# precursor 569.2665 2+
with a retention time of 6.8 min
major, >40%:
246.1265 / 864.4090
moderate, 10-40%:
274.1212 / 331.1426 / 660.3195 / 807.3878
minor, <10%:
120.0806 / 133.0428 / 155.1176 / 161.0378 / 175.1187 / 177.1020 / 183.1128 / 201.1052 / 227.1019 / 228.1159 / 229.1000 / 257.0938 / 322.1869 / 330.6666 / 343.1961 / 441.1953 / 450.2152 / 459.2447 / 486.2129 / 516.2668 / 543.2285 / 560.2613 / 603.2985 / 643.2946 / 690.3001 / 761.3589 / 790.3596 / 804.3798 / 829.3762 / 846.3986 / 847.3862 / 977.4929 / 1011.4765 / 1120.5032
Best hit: C(+57.02)LGMGRNSSR (prob. 90%)
Modified residues: carbamidomethylation on C1 | Theoretical neutral mass: 1136.5179 Da | Explained intensity: 71% | Bonds covered: 4 of 9 | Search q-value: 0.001
Explained peaks: 133.04 a1; 175.12 y1; 246.13 a2; 274.12 b2; 331.14 b3; 560.26 precursor-H2O^2; 790.36 y7-NH3; 807.39 y7; 846.40 y8-H2O; 847.39 y8-NH3; 864.41 y8; 977.49 y9

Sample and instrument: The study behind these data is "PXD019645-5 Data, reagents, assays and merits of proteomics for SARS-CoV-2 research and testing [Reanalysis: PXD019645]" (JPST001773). For digestion, trypsin was used. The mass spectrometer was Orbitrap Fusion Lumos.